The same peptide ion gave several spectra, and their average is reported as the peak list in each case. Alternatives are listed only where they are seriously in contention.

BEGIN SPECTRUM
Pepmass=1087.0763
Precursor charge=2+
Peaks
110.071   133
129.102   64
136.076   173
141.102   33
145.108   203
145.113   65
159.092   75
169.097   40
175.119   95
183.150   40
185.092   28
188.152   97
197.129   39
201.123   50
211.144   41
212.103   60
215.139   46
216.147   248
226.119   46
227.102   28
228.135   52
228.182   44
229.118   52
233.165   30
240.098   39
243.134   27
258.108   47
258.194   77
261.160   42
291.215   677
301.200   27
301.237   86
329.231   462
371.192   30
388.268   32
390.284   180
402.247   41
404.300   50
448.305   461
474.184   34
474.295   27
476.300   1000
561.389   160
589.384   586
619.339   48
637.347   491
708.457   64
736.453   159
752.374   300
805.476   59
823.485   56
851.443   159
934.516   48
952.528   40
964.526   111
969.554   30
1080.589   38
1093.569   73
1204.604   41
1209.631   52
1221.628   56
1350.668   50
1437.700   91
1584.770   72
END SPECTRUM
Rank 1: (itraq4)-ALFLFSEQELVDC(cam)SVK(itraq4) (confident, 99%)
Molecular formula: C93[13C]6H157N21[15N]2O29S | Calculated monoisotopic mass: 2172.1380 Da | Cleavages seen: 14 of 15 | Protein: Falcipain-3 (FP3, Q8IIL0) | Location: 312-327 | Protein's organism: Plasmodium falciparum
Interpreted peaks:
- y1 +K(itraq4), 291.215
- y2 +V, 390.284
- y4 +C(cam)S, 637.347
- y5 +D, 752.374
- y6 +V, 851.443
- y7 +L, 964.526
- y8 +E, 1093.569
- y9 +Q, 1221.628
- y10 +E, 1350.668
- y11 +S, 1437.700
- y12 +F, 1584.770
- b1 +(itraq4)-A, 216.147
- b2 +L, 329.231
- b3 +F, 476.300
- b4 +L, 589.384
- b5 +F, 736.453
- b6 +S, 823.485
- b7 +E, 952.528
- b8 +Q, 1080.589
- b9 +E, 1209.631
- y4-18, 619.339
- y9-17, 1204.604
- b6-18, 805.476
- b7-18, 934.516
- a1, 188.152
- a2, 301.237
- a3, 448.305
- a4, 561.389
- a5, 708.457
- int EL-28, 215.139
- int LF-28, 233.165
- int EQ-18, 240.098
- int EL, 243.134
- int EQ, 258.108
- int LF, 261.160
- int QEL, 371.192
- int SEQE, 474.184
- intact tag, 145.108

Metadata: The sample material stems from Plasmodium falciparum. The technique used to fragment the peptides was HCD.